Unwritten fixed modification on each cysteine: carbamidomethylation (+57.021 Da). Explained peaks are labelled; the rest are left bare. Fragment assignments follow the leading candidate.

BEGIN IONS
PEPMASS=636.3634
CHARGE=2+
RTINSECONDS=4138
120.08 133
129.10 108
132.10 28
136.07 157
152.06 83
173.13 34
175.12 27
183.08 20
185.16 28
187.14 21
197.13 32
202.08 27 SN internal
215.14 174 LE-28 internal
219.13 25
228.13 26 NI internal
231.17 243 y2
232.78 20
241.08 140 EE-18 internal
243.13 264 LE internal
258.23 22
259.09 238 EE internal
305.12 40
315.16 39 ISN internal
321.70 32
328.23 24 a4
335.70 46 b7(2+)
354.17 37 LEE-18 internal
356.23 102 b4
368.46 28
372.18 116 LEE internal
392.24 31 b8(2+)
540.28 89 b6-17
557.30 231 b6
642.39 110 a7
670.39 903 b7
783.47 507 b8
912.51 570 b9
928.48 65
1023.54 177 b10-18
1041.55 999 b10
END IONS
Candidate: KGGISNILEELV
Estimated confidence: 99%
Molecular formula: C56H98N14O19
Precursor error: -0.8 ppm
Backbone bonds with an ion: 6 of 11
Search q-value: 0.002
Protein match: T-complex protein 1 subunit delta (CCT4, P50991)
Location: 497-508

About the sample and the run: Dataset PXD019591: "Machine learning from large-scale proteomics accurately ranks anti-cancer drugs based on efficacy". The sample material stems from Homo sapiens. Sample conditions: material: cancer cell line. For digestion, trypsin was used. Tandem mass spectra were obtained on Q Exactive Plus.